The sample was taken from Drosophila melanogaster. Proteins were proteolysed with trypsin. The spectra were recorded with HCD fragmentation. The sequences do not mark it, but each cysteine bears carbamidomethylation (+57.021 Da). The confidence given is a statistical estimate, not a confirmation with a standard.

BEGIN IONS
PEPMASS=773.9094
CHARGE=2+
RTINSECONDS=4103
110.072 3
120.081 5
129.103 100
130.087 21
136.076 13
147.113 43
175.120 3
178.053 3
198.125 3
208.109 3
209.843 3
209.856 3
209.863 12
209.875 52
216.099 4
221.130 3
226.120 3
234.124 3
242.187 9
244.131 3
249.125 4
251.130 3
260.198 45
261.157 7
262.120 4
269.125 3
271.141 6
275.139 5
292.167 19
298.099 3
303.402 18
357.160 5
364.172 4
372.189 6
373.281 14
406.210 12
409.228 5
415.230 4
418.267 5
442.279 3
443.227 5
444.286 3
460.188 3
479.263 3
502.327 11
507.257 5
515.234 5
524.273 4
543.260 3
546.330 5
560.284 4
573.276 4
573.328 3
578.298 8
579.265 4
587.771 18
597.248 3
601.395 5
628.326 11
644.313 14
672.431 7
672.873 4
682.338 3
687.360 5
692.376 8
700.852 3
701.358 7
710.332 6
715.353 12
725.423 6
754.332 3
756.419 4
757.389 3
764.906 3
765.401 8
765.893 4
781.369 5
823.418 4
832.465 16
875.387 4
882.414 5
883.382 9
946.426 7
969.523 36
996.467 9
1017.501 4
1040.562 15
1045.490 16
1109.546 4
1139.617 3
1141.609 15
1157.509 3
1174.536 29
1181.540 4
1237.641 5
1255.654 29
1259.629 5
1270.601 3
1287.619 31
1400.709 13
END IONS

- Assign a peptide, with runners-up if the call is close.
  YKNTAHCAVEILK (99%)

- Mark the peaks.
  * 110.072 = immonium H
* 129.103 = y1-H2O
* 130.087 = y1-NH3
* 136.076 = immonium Y
* 147.113 = y1
* 216.099 = internal-NT
* 242.187 = y2-H2O
* 260.198 = y2
* 275.139 = b2-NH3
* 292.167 = b2
* 298.099 = internal-HC
* 373.281 = y3
* 406.210 = b3
* 415.230 = internal-KNTA
* 460.188 = internal-CAVE
* 479.263 = a4
* 502.327 = y4
* 507.257 = b4
* 560.284 = b5-H2O
* 578.298 = b5
* 579.265 = b10-NH3++
* 587.771 = b10++
* 601.395 = y5
* 628.326 = y11++
* 644.313 = b11++
* 672.431 = y6
* 687.360 = a6
* 692.376 = y12++
* 700.852 = b12++
* 715.353 = b6
* 764.906 = precursor-H2O++
* 765.401 = precursor-NH3++
* 832.465 = y7
* 875.387 = b7
* 946.426 = b8
* 969.523 = y8
* 1017.501 = a9
* 1040.562 = y9
* 1045.490 = b9
* 1141.609 = y10
* 1157.509 = b10-NH3
* 1174.536 = b10
* 1237.641 = y11-H2O
* 1255.654 = y11
* 1259.629 = a11
* 1270.601 = b11-NH3
* 1287.619 = b11
* 1400.709 = b12

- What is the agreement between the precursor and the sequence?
  Calc. m/z 773.9060, error +4.5 ppm.